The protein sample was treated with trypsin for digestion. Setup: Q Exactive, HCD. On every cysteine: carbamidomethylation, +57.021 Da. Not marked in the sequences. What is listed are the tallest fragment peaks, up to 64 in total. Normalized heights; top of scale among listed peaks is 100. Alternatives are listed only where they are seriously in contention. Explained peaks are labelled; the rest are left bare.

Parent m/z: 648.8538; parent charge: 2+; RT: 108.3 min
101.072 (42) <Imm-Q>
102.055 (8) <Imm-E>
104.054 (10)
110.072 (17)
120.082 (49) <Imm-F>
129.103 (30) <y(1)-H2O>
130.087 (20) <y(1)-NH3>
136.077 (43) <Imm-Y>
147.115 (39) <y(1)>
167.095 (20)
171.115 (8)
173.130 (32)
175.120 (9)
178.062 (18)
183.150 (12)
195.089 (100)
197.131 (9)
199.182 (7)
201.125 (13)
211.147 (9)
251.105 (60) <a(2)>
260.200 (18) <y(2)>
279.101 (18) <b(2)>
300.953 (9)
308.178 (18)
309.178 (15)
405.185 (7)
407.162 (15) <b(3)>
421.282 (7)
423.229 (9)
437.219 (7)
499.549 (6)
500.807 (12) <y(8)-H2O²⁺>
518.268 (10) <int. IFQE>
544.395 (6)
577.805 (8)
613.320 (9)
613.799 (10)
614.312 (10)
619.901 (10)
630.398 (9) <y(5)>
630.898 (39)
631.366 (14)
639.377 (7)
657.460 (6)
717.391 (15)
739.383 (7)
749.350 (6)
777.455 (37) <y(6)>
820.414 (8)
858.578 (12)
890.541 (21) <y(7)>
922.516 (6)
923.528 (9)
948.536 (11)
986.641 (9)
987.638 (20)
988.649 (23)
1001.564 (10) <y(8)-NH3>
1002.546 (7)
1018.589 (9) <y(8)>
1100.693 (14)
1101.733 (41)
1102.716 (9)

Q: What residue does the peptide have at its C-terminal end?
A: Residue: lysine (K).

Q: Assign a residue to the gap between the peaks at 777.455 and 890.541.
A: Observed 113.086, residue mass 113.084, matched to leucine or isoleucine (L/I).

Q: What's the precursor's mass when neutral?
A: Subtract 1.00728 from the m/z and multiply the result by 2: 1295.693 Da.

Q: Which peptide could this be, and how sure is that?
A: {"DYQIFQELIK": "99%"}

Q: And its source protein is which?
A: DNA-directed RNA polymerase I subunit RPA2 (POLR1B, Q9H9Y6), residues 261 to 270.

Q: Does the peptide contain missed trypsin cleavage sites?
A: Missed cleavages: none.